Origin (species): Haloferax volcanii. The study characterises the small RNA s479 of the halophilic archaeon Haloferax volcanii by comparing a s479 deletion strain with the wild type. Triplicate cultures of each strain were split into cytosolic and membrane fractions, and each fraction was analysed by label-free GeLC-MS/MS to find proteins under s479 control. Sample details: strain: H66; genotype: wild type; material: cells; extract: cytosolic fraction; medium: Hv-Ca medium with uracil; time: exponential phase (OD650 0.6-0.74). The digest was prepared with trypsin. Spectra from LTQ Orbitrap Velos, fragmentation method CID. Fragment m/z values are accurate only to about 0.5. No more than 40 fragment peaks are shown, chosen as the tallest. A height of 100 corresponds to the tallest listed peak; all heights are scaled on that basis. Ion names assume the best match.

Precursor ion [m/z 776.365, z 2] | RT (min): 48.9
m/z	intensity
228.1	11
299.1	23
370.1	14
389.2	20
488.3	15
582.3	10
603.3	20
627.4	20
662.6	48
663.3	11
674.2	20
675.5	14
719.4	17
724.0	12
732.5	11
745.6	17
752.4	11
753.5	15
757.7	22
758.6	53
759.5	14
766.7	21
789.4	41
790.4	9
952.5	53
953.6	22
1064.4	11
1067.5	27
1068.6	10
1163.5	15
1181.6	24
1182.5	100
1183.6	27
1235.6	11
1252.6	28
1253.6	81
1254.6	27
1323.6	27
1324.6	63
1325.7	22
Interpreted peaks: 389.2: y3, 488.3: y4, 603.3: y5, 789.4: y7, 952.5: y8, 1067.5: y9, 1182.5: y10, 1253.6: y11, 627.4: y11^2, 1324.6: y12, 662.6: y12^2, 719.4: y13^2, 228.1: b2, 299.1: b3, 370.1: b4, 1064.4: b10, 1163.5: b11, 1235.6: y11-H2O, 582.3: b6-H2O, 790.4: y7 M+1, 953.6: y8 M+1, 1068.6: y9 M+1, 1183.6: y10 M+1, 1254.6: y11 M+1, 1325.7: y12 M+1
Match: NLAAN[+0.9840]DYDADVTLR
Estimated probability: 98%
PTMs: deamidation on N5 | Chemical formula: C65H102N18O26 | Calculated mass: 1550.7213 Da | Matched intensity: 70% | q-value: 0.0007 | From protein: Probable cobalt-precorrin-6B C(15)-methyltransferase (decarboxylating) (cbiT, A0A6C0UQV2) | Neutral mass: 1550.715 Da